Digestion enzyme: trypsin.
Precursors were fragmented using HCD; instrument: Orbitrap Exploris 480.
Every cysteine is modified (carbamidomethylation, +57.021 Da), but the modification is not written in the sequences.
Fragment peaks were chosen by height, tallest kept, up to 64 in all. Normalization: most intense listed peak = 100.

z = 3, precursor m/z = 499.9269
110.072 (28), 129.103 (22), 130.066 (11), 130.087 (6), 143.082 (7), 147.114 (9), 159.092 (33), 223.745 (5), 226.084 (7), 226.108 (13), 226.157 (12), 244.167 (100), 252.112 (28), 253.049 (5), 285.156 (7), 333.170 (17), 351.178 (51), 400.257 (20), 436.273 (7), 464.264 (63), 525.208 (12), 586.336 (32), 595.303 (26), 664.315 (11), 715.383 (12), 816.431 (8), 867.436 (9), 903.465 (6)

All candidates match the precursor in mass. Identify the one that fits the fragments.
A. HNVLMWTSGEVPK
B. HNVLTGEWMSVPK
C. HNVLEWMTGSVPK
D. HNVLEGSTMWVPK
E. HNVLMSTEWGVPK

Result: E, HNVLMSTEWGVPK.

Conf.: confident
Annotated peaks: 244.167 is y2; 464.264 is b4; 351.178 is b3; 159.092 is imm W; 586.336 is y5; 110.072 is imm H; 252.112 is b2; 595.303 is b5; 129.103 is y1-H2O; 400.257 is y4; 333.170 is b3-H2O; 226.157 is y2-H2O; 715.383 is y6; 147.114 is y1; 816.431 is y7; 285.156 is y5-NH3++; 903.465 is y8; 130.087 is y1-NH3